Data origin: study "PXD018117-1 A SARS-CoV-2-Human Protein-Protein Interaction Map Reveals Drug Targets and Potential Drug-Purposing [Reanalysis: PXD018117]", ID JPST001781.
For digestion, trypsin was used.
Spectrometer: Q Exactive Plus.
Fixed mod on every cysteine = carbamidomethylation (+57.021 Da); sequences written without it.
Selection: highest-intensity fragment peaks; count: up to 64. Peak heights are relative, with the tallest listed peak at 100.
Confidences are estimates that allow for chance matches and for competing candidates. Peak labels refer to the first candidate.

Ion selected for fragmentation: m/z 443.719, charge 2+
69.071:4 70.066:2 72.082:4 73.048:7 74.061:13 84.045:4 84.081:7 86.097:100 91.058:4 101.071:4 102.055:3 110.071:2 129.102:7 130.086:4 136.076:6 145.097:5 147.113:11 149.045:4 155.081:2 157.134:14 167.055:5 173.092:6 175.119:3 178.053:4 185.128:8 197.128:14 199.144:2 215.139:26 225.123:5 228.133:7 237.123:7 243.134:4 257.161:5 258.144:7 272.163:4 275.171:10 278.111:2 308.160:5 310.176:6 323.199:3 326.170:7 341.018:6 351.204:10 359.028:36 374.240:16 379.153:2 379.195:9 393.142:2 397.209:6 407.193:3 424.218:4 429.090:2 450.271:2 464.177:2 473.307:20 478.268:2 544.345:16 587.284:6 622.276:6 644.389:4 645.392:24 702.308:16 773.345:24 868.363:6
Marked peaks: 147.11: y1 +K, 310.18: y2 +Y, 424.22: y3 +N, 587.28: y4 +Y, 702.31: y5 +D, 773.35: y6 +A, 185.13: b2 +IA, 129.10: y1-18, 130.09: y1-17, 407.19: y3-17, 157.13: a2, 272.16: a3, 393.14: int. DYN, 464.18: int. ADYN, 84.08: imm. K-17, 86.10: imm. L/I, 136.08: imm. Y
Match: IADYNYK (near certain, 99%)
Mods: none
Matched intensity: 39%
Bonds covered: 6 of 6
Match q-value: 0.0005
Precursor neutral mass: 885.423 Da